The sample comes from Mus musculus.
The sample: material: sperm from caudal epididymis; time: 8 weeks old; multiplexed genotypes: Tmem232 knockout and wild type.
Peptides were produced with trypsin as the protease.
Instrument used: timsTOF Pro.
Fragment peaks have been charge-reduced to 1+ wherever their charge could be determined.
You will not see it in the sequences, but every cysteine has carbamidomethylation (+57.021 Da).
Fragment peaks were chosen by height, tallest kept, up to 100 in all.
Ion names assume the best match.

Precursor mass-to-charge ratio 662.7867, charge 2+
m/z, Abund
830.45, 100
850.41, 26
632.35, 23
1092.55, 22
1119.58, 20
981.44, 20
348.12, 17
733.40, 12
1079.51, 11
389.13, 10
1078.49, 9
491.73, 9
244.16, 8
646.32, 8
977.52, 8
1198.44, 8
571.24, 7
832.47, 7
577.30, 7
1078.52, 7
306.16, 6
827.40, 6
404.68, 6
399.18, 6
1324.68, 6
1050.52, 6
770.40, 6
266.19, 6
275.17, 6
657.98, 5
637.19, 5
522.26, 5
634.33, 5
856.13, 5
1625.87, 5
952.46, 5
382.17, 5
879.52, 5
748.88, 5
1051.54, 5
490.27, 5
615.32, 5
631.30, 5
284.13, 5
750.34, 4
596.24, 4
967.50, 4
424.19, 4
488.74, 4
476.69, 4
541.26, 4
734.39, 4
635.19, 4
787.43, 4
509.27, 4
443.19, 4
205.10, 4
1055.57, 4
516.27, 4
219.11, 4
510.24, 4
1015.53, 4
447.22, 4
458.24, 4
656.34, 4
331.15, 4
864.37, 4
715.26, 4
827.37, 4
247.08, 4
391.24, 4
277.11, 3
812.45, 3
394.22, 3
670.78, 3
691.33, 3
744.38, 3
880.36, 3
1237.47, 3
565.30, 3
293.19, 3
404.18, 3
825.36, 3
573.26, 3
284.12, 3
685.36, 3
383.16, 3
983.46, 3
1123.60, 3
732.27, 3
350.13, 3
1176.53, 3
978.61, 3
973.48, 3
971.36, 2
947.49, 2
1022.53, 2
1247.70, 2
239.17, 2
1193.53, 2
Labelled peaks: 244.16 is y2 +PK; 391.24 is y3 +F; 577.30 is y5 +DA; 850.41 is y7 +CL; 981.44 is y8 +M; 1078.49 is y9 +P; 1193.53 is y10 +D; 247.08 is b2 +MD; 635.19 is b5 +PMC
Shortlist:
#1 MDPMCLDAFPK (0.90)
Mods: only the fixed ones
Mass error: -5.5 ppm
Matched intensity: 13%
Backbone bonds with an ion: 8 of 10
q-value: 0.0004
Protein match: Glutathione S-transferase class-mu 26 kDa isozyme (P08515)
Position in protein: 165-175
Protein's organism: Schistosoma japonicum
Precursor neutral mass: 1323.559 Da
Specificity: one end was not made by the enzyme
Residues whose order the peaks leave open: D7-A8, P10-K11